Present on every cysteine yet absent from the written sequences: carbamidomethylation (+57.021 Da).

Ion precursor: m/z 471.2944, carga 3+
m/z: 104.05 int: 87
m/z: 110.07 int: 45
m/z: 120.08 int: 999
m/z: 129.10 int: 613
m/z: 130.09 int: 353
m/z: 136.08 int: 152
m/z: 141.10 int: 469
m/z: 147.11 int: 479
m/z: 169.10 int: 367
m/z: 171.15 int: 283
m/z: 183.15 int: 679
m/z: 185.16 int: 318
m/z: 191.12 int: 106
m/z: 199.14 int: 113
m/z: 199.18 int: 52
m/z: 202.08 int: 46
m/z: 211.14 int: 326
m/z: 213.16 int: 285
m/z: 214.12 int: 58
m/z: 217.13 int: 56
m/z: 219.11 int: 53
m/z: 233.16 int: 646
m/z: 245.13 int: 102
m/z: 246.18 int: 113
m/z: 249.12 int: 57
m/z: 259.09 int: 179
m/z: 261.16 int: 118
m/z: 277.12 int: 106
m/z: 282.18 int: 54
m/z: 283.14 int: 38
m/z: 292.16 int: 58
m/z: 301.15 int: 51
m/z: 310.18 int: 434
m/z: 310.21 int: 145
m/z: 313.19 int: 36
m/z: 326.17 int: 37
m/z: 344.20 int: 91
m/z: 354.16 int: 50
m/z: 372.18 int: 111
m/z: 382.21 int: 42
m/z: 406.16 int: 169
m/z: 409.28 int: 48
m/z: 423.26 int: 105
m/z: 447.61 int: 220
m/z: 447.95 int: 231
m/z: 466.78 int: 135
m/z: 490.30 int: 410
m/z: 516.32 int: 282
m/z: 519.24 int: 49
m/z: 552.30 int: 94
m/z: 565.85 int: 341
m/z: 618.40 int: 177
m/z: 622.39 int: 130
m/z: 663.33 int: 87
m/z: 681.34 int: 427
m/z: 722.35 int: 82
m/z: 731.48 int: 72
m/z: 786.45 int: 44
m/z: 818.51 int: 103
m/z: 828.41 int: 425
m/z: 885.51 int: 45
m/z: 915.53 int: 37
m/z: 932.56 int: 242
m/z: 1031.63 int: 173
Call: APIVVNSIKPFVK - high
Elemental formula: C68H114N16O16
Mass error: +1.1 ppm
Share of listed intensity explained: 51%
Cleavages seen: 11 of 12
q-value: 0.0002
Protein's organism: Acetivibrio thermocellus
Precursor neutral mass: 1410.861 Da
Order not fixed by the main ion series: P10-F11
Fragment assignments:
  120.08 imm(F)
  129.10 y1-H2O
  130.09 y1-NH3
  141.10 a2
  147.11 y1
  169.10 b2
  246.18 y2
  282.18 b3
  283.14 internal VNS-H2O
  301.15 internal VNS
  310.21 internal PIV
  313.19 internal VVN
  344.20 internal PFV
  409.28 internal PIVV
  447.61 y12³⁺
  447.95 y12³⁺ iso1
  466.78 y8²⁺
  490.30 y4
  516.32 y9²⁺
  565.85 y10²⁺
  618.40 y5
  622.39 y11²⁺
  731.48 y6
  818.51 y7
  915.53 y8-NH3
  932.56 y8
  1031.63 y9

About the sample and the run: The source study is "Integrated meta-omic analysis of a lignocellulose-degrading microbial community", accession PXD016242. The sample: organism: SEM1b microbial consortium (Ruminiclostridium thermocellum, Coprothermobacter proteolyticus, Methanothermobacter thermautotrophicus and others); material: cells from culture; medium: spruce cellulose medium; time: 13 h. Protein digestion was performed with trypsin. Fragment spectra were generated by HCD and measured on Q Exactive.